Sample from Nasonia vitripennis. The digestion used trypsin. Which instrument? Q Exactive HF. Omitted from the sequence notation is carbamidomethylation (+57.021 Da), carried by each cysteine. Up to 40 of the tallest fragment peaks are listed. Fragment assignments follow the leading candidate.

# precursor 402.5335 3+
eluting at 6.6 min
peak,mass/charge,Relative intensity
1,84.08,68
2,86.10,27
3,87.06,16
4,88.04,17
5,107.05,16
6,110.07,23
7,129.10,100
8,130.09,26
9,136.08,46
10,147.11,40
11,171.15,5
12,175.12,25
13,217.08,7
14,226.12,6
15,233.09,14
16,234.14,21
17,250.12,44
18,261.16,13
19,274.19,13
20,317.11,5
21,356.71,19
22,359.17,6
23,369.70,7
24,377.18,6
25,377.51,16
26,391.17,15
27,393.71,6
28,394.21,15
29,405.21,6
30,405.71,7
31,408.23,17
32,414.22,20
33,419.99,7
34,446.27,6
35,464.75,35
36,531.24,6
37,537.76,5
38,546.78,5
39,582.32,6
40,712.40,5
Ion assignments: 84.08 = imm(K-NH3), 87.06 = a1, 88.04 = imm(D), 110.07 = imm(H), 129.10 = y1-H2O, 130.09 = y1-NH3, 136.08 = imm(Y), 147.11 = y1, 217.08 = internal TD, 250.12 = a2, 261.16 = y2, 356.71 = y6²⁺, 405.21 = y7-H2O²⁺, 405.71 = y7-NH3²⁺, 414.22 = y7²⁺, 464.75 = y8²⁺, 537.76 = y9-NH3²⁺, 712.40 = y6
Ranked matches:
#1 NYTDSHKVNK - 99%
PTMs: none
Chemical formula: C51H80N16O18
Mass error: -4.1 ppm
Matched intensity: 66%
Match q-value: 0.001
From protein: Rieske domain-containing protein (A0A7M7H9V1)
Residues: 255-264
Species: Nasonia vitripennis
Observed mass: 1204.579 Da
Order not shown by the fragments: N1-Y2, S5-V8